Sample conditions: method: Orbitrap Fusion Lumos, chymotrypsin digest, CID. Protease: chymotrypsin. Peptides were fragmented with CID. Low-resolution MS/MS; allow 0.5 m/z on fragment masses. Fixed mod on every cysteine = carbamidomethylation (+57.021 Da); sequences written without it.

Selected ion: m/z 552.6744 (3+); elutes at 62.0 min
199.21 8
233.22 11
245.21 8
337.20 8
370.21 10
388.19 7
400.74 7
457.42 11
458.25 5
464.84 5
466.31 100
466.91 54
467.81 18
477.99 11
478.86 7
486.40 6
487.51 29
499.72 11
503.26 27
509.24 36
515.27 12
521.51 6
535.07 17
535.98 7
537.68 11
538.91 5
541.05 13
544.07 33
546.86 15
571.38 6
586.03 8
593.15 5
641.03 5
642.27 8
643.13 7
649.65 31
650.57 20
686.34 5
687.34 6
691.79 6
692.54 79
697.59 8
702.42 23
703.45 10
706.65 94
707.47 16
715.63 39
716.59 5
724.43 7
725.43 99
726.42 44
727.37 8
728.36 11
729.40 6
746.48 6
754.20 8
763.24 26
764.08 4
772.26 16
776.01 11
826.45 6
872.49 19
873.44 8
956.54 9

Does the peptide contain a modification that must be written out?
No, none to report.

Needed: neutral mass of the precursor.
1655.001 Da, i.e. (m/z − 1.00728) × 3.

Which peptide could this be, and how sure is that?
IIGRIGDTKSEIKIL - 99%

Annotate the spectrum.
466.31	y(8)++
725.43	b(7)
706.65	b(13)++
726.42	b(7) 13C
715.63	y(13)++
509.24	b(14)+++
763.24	b(14)++ or y(14)-H2O++
702.42	y(6)
772.26	y(14)++
546.86	p-H2O+++
477.99	b(9)++
457.42	y(8)-H2O++
703.45	y(6) 13C
586.03	b(11)++
245.21	y(2)
642.27	b(12)++
754.20	b(14)-H2O++
199.21	a(2)
486.40	y(4)
826.45	b(8)
521.51	b(10)++

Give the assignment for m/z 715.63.
The m/z 715.63 peak is y(13)++, meaning the last 13 residues (GRIGDTKSEIKIL), charge 2+.

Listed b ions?
b7, b8, b9, b10, b11, b12, b13 and b14.

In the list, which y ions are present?
y2, y4, y6, y8, y13 and y14.